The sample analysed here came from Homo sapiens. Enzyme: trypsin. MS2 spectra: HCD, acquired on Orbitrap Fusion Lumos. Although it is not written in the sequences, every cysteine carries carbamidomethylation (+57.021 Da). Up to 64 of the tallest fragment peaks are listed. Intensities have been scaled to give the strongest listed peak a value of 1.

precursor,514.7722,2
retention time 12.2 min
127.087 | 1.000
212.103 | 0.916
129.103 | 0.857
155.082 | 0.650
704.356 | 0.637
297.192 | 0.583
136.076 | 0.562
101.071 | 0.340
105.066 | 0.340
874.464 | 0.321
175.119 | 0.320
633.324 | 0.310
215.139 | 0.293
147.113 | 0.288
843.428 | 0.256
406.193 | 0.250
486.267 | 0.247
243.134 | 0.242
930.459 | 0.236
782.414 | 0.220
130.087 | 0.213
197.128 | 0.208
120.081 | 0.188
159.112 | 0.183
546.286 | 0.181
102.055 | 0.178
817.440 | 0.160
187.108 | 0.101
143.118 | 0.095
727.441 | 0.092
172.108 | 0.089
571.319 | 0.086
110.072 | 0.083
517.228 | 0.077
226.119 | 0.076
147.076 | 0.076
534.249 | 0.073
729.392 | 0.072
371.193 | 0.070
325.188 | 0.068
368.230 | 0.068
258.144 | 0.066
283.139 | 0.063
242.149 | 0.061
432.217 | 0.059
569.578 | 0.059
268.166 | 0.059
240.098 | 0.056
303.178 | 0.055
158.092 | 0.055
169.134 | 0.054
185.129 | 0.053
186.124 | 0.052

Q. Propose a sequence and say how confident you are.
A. GPGLAVQSGDK - 0.99

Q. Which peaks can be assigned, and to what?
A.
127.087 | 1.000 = a2
212.103 | 0.916 = b3
129.103 | 0.857 = y1-H2O
155.082 | 0.650 = b2
704.356 | 0.637 = y7
297.192 | 0.583 = a4
136.076 | 0.562 = unknown
101.071 | 0.340 = imm Q
105.066 | 0.340 = unknown
874.464 | 0.321 = y9
175.119 | 0.320 = unknown
633.324 | 0.310 = y6
215.139 | 0.293 = unknown
147.113 | 0.288 = y1
843.428 | 0.256 = unknown
406.193 | 0.250 = y4
486.267 | 0.247 = y10++
243.134 | 0.242 = unknown
930.459 | 0.236 = unknown
782.414 | 0.220 = unknown
130.087 | 0.213 = y1-NH3
197.128 | 0.208 = unknown
120.081 | 0.188 = unknown
159.112 | 0.183 = unknown
546.286 | 0.181 = unknown
102.055 | 0.178 = unknown
817.440 | 0.160 = y8
187.108 | 0.101 = unknown
143.118 | 0.095 = unknown
727.441 | 0.092 = unknown
172.108 | 0.089 = unknown
571.319 | 0.086 = unknown
110.072 | 0.083 = unknown
517.228 | 0.077 = y5-NH3
226.119 | 0.076 = unknown
147.076 | 0.076 = unknown
534.249 | 0.073 = y5
729.392 | 0.072 = unknown
371.193 | 0.070 = unknown
325.188 | 0.068 = b4
368.230 | 0.068 = unknown
258.144 | 0.066 = unknown
283.139 | 0.063 = unknown
242.149 | 0.061 = internal-GLA
432.217 | 0.059 = unknown
569.578 | 0.059 = unknown
268.166 | 0.059 = internal-PGL
240.098 | 0.056 = unknown
303.178 | 0.055 = unknown
158.092 | 0.055 = unknown
169.134 | 0.054 = unknown
185.129 | 0.053 = internal-LA
186.124 | 0.052 = unknown

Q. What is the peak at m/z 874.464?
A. The ion y9 gives the peak at m/z 874.464; it corresponds to the last 9 residues (GLAVQSGDK), charge 1+.

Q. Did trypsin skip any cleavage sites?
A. No missed sites.

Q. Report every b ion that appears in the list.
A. b2, b3 and b4.